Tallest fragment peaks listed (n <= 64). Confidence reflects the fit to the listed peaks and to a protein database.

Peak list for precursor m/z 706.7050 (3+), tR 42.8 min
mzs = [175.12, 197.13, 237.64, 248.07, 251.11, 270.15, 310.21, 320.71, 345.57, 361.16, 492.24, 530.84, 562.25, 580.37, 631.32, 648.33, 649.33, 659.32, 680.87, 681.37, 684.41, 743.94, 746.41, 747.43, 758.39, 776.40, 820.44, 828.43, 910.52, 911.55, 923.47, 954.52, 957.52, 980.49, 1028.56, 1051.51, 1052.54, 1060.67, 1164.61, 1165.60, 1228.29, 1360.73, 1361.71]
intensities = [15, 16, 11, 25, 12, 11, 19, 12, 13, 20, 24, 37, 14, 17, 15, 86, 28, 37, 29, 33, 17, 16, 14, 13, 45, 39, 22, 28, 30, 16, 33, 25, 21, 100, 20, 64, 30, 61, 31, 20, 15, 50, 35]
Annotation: [(175.12, "y1"), (492.24, "y4"), (648.33, "y6"), (776.40, "y7"), (923.47, "y8"), (980.49, "y9"), (1051.51, "y10"), (1164.61, "y11"), (1360.73, "y13"), (680.87, "y13²⁺"), (248.07, "b2"), (361.16, "b3"), (659.32, "b7"), (758.39, "b8"), (954.52, "b10"), (631.32, "y6-NH3"), (197.13, "int(VP)"), (310.21, "int(PVI)"), (681.37, "y13²⁺ M+1")]
Best hit: SC[+57.0215]LAAGVVPVIAGFQGVSTER, firm, 99%
Molecular formula: C92H152N26O29S
Calculated mass: 2117.0939 Da
Backbone bonds with an ion: 12 of 20
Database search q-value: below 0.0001
Source protein: Aspartokinase (ask, A0A0D8FUD5)
Residues: 111-131
Observed mass: 2117.093 Da

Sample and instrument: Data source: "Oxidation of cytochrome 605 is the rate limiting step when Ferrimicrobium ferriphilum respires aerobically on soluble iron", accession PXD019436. Biological source: Ferrimicrobium acidiphilum DSM 19497. The sample: strain: DSM 19497; material: cells. Digestion was done with trypsin. These are HCD spectra acquired on Orbitrap Fusion.